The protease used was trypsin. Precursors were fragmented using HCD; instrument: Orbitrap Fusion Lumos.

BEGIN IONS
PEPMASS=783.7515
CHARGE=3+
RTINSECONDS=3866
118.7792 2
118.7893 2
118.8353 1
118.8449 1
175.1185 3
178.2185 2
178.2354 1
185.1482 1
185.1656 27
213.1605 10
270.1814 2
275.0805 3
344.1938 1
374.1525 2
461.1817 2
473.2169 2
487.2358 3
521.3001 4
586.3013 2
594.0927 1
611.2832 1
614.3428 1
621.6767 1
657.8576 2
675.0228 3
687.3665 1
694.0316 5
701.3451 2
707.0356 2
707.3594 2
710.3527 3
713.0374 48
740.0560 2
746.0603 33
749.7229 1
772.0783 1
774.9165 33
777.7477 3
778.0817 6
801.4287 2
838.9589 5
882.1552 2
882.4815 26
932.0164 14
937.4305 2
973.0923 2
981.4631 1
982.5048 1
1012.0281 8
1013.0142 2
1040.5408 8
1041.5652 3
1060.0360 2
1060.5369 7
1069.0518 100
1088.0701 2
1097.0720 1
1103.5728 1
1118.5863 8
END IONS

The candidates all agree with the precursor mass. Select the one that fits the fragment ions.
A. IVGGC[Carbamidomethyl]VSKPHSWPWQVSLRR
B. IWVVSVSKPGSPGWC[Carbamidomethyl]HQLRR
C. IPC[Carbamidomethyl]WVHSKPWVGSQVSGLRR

Answer: A

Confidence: 0.99
Ion assignments:
  175.12 y1
  521.30 y8^2
  614.34 y9^2
  657.86 y10^2
  774.92 y12^2
  838.96 y13^2
  882.48 y14^2
  932.02 y15^2
  1012.03 y16^2
  1040.54 y17^2
  694.03 y17^3
  1069.05 y18^2
  713.04 y18^3
  1118.59 y19^2
  746.06 y19^3
  213.16 b2
  270.18 b3
  487.24 b5
  586.30 b6
  801.43 b8
  1088.07 b19^2
  1060.04 y18-H2O^2
  1060.54 y18-NH3^2
  185.17 a2
  777.75 p-H2O^3
  778.08 p-NH3^3
  275.08 int GGC[Carbamidomethyl]
  374.15 int VGGC[Carbamidomethyl]